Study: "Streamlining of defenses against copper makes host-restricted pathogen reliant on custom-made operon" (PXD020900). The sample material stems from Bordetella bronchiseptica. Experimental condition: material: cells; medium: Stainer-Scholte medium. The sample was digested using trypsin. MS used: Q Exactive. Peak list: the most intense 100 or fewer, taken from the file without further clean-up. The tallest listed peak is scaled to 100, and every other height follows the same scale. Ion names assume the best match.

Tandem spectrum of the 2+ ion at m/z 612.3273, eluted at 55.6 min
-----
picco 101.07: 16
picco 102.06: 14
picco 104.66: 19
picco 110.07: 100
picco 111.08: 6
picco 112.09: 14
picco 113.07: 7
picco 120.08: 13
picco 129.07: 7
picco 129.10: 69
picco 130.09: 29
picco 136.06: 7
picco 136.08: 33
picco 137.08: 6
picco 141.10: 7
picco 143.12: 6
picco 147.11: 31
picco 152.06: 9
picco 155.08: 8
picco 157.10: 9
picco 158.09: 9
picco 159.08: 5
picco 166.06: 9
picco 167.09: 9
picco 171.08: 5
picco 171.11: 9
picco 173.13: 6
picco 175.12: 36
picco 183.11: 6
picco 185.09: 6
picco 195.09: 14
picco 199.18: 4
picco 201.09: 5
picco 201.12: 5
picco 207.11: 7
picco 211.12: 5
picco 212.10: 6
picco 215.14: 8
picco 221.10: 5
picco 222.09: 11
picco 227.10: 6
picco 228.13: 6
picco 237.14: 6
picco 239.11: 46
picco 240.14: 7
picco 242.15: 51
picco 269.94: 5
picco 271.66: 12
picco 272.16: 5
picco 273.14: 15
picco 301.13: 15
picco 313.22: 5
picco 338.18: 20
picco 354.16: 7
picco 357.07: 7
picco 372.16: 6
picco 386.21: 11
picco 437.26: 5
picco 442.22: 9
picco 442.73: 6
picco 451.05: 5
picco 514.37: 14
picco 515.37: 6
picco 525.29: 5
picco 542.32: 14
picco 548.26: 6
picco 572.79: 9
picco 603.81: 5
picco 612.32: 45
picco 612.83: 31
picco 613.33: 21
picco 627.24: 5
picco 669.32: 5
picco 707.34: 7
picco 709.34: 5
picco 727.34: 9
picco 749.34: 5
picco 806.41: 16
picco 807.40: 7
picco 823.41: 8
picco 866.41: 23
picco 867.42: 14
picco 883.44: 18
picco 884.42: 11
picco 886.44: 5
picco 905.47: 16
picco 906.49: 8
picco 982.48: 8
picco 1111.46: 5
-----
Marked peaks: 175.12 [y1+ +R], 386.21 [y3+ +PN], 542.32 [y4+ +R], 883.44 [y7+ +PED], 442.22 [y7++], 129.07 [b2+ +AG], 242.15 [b3+ +L], 158.09 [y1-NH3+], 525.29 [y4-NH3+], 866.41 [y7-NH3+], 101.07 [a2+], 603.81 [precursor-NH3++], 102.06 [immonium E], 112.09 [immonium R-NH3], 442.73 [y7++ 13C], 867.42 [y7-NH3+ 13C]
What it could be:
- AGLVPEDRPNR	0.99
Monoisotopic mass: 1222.6418 Da
Intensity explained: 22%
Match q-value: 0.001
From protein: Permease family protein (L490_2843, A0ABR4RD05)
Location: 293-303